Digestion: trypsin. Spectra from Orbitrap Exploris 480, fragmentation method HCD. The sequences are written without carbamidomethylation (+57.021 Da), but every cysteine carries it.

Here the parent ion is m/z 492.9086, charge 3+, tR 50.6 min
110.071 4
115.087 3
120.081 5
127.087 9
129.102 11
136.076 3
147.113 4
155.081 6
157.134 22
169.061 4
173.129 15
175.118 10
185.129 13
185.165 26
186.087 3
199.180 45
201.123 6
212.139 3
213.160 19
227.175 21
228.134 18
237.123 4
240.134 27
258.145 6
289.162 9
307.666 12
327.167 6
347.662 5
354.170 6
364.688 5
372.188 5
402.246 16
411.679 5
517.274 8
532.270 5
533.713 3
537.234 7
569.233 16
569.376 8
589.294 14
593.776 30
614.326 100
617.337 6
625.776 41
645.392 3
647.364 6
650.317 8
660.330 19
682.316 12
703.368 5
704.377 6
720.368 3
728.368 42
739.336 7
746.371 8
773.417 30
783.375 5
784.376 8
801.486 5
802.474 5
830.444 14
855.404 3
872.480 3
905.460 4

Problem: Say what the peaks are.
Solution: 175.118 -> y1 +R; 354.170 -> y5 2+; 411.679 -> y6 2+ +D; 533.713 -> y8 2+ +ED; 569.233 -> y9 2+ +A; 625.776 -> y10 2+ +L; 682.316 -> y11 2+ +L; 227.175 -> b2 +IL; 537.234 -> y9-CH4SO 2+; 593.776 -> y10-CH4SO 2+; 650.317 -> y11-CH4SO 2+; 199.180 -> a2

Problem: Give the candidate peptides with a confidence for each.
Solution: ILLAEDDNDM[Oxidation]RR (confidence 99%)
Further peaks fit a co-eluting peptide: GSINPDIGGR/2 at m/z 493.26, with 258.145 -> b3; 289.162 -> y3; 372.188 -> b4; 402.246 -> y4; 517.274 -> y5; 614.326 -> y6; 728.368 -> y7